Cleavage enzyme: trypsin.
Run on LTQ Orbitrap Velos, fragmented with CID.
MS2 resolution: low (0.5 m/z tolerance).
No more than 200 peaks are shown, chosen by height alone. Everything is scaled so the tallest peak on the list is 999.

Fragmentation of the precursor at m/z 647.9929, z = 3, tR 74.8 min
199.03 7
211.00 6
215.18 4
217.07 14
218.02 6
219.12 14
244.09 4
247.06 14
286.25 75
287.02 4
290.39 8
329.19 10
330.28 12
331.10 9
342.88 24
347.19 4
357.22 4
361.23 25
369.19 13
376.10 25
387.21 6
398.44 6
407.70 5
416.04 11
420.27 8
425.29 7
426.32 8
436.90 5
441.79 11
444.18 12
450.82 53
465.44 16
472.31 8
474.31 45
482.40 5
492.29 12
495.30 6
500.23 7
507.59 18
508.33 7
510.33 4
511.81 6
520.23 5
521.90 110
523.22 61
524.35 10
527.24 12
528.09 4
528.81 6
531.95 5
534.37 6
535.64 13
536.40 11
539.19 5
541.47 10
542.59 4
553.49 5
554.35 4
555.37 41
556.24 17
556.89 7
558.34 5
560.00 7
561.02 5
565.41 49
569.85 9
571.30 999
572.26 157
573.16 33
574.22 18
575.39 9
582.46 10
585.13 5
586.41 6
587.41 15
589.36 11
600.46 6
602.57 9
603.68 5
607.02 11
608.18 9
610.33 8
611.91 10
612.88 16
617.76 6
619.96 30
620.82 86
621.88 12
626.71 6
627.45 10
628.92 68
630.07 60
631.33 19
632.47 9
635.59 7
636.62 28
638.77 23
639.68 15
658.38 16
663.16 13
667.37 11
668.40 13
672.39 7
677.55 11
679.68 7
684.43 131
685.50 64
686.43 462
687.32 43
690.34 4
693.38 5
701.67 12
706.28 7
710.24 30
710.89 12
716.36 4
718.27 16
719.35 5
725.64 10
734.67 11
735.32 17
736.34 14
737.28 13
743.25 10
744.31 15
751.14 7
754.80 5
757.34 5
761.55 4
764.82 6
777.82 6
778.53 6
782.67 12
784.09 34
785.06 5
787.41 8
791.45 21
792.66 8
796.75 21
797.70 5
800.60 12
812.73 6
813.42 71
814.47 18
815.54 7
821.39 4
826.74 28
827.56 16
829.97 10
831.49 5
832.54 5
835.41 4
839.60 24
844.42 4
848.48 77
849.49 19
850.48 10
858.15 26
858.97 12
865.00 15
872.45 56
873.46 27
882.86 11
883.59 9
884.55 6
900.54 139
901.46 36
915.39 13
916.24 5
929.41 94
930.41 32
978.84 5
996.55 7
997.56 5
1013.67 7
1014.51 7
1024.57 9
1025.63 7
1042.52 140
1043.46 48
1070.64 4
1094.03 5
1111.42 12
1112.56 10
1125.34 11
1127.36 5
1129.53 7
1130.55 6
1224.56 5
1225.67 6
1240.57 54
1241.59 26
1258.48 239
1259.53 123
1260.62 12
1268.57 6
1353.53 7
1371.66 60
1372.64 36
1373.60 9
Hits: no confident match